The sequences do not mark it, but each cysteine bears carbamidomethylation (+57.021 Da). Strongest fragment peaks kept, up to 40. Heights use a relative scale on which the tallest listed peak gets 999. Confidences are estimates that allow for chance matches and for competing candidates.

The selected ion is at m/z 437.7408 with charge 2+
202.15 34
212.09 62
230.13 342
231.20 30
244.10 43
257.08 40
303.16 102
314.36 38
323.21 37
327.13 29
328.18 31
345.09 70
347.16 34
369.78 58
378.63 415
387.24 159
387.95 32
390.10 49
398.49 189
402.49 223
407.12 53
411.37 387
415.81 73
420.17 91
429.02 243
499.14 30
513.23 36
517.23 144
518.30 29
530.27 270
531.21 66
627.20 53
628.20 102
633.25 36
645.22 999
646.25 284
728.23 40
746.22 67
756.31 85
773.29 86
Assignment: TQDQVRK
P(correct): 0.99
Mods: none | Precursor error: +0.2 ppm | Share of listed intensity explained: 65% | Bond coverage: 6 of 6 | From protein: ATP-dependent Clp protease ATP-binding subunit ClpX (clpX, P50866) | Location: 19-25 | Species: Bacillus subtilis | Precursor neutral mass: 873.467 Da | Residues whose order the peaks leave open: none
Peak identities:
202.15 34 a2+
212.09 62 b2-H2O+
230.13 342 b2+
231.20 30 n/a
244.10 43 n/a
257.08 40 n/a
303.16 102 y2+
314.36 38 n/a
323.21 37 y5++
327.13 29 b3-H2O+
328.18 31 b3-NH3+
345.09 70 b3+
347.16 34 n/a
369.78 58 n/a
378.63 415 n/a
387.24 159 y6++
387.95 32 n/a
390.10 49 n/a
398.49 189 n/a
402.49 223 y3+
407.12 53 n/a
411.37 387 n/a
415.81 73 n/a
420.17 91 n/a
429.02 243 parent-H2O++
499.14 30 n/a
513.23 36 y4-NH3+
517.23 144 n/a
518.30 29 n/a
530.27 270 y4+
531.21 66 y4+ 13C
627.20 53 y5-H2O+
628.20 102 y5-NH3+
633.25 36 n/a
645.22 999 y5+
646.25 284 y5+ 13C
728.23 40 b6+
746.22 67 n/a
756.31 85 y6-NH3+
773.29 86 y6+

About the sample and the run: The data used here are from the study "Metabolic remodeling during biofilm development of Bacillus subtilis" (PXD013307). Organism: Bacillus subtilis subsp. subtilis NCIB 3610 = ATCC 6051 = DSM 10. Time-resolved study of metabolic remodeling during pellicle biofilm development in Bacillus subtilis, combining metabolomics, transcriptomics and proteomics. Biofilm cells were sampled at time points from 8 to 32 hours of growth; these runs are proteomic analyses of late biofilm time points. Sample details: strain: NCIB 3610; material: pellicle biofilm cells; time: 28 h. The proteins had been digested by trypsin. Ion dissociation was performed by HCD. Expect fragment mass errors of up to 0.5 m/z.